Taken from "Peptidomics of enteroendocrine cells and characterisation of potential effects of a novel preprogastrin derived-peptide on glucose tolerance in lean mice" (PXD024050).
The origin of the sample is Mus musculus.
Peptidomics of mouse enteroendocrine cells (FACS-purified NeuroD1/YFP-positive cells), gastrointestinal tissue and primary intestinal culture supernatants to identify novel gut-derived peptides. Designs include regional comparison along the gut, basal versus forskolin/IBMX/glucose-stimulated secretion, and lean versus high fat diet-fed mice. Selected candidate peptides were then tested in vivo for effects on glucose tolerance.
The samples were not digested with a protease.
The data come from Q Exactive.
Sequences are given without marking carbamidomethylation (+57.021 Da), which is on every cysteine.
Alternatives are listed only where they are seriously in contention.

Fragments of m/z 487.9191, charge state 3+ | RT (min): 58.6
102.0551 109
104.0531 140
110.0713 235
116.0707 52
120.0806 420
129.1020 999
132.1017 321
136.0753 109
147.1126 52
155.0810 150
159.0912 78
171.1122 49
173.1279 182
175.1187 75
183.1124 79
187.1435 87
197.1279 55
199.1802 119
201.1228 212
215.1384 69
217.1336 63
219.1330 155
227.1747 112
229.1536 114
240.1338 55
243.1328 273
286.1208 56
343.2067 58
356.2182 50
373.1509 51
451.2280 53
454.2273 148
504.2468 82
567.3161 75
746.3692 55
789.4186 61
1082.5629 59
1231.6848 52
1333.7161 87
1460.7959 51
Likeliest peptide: EVKDLNMKPGMSL (probable, 90%)
Chemical formula: C62H108N16O20S2
Calculated mass: 1460.7367 Da
Mass error: -0.9 ppm
Protein: Galectin-2 (Lgals2, Q9CQW5)
Measured neutral mass: 1460.735 Da
Order taken from the database: E1-K8, P9-M11
Assignments:
| m/z | ion |
|---|---|
| 132.1017 | y1 +L |
| 219.1330 | y2 +S |
| 504.2468 | y5 +PGM |
| 746.3692 | y7-17 |
| 454.2273 | b4-18 |
| 567.3161 | b5-18 |
| 102.0551 | a1 |
| 201.1228 | a2 |
| 286.1208 | internal-PGM |
| 373.1509 | internal-PGMS |
| 104.0531 | M immonium |